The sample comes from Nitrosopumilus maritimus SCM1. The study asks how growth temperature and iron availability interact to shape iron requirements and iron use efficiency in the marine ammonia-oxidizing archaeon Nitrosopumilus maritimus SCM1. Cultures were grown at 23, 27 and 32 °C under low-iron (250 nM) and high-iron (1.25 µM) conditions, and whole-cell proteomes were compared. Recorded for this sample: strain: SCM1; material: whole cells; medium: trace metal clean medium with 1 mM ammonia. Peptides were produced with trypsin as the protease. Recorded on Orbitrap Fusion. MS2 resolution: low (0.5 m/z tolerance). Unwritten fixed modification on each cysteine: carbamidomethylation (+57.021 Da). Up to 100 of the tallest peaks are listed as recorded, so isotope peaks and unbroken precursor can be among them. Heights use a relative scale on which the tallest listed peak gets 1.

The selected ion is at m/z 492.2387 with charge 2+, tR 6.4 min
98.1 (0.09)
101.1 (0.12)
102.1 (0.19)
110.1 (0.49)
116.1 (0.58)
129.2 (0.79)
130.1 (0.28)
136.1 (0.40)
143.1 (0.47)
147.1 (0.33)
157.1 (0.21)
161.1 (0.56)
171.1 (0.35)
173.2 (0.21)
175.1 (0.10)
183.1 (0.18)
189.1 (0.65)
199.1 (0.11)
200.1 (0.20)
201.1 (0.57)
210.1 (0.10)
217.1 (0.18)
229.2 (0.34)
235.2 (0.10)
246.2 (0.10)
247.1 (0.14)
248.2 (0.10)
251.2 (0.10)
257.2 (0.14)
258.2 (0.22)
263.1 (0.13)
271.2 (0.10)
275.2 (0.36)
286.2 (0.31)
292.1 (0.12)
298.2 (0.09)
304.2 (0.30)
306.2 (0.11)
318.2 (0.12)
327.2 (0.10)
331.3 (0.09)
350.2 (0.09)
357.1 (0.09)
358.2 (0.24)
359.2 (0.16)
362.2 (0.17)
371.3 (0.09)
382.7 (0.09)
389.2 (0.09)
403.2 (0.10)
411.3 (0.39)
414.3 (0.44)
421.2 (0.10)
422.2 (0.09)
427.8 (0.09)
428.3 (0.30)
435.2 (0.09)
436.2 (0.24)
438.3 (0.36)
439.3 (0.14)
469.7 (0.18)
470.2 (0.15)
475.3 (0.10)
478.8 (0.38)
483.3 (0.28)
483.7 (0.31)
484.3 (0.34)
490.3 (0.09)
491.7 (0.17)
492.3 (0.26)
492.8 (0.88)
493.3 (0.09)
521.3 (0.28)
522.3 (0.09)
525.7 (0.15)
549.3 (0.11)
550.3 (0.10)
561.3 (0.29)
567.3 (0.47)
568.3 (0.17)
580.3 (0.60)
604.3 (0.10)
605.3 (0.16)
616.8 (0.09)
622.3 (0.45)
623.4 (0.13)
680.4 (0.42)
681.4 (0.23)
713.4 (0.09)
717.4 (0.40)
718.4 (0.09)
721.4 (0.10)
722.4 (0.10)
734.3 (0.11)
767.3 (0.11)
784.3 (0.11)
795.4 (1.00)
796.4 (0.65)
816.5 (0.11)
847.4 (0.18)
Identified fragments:
y(1)-H2O+: 129.2
Imm-Y: 136.1
y(1)+: 147.1
a(2)+: 161.1
b(2)-H2O+: 171.1
b(2)+: 189.1
y(2)-H2O+: 257.2
y(2)-NH3+: 258.2
y(2)+: 275.2
b(3)-H2O+: 286.2
b(3)+: 304.2
y(3)-NH3+: 421.2
y(3)+: 438.3
y(3)+ isotope: 439.3
precursor-H2O++: 483.3
y(4)-H2O+: 549.3
y(4)+: 567.3
y(4)+ isotope: 568.3
y(5)+: 680.4
y(5)+ isotope: 681.4
y(6)+: 795.4
y(6)+ isotope: 796.4
Call: STDIEYQK
Est. probability: 99%
Calculated mass: 982.4607 Da
Mass error: +2.1 ppm
Bond coverage: 6 of 7
From protein: Chemotaxis methyl-accepting receptor HlyB-like 4HB MCP domain-containing protein (Nmar_1414, A9A3P8)
Protein positions: 57-64
Protein's organism: Nitrosopumilus maritimus
Precursor neutral mass: 982.463 Da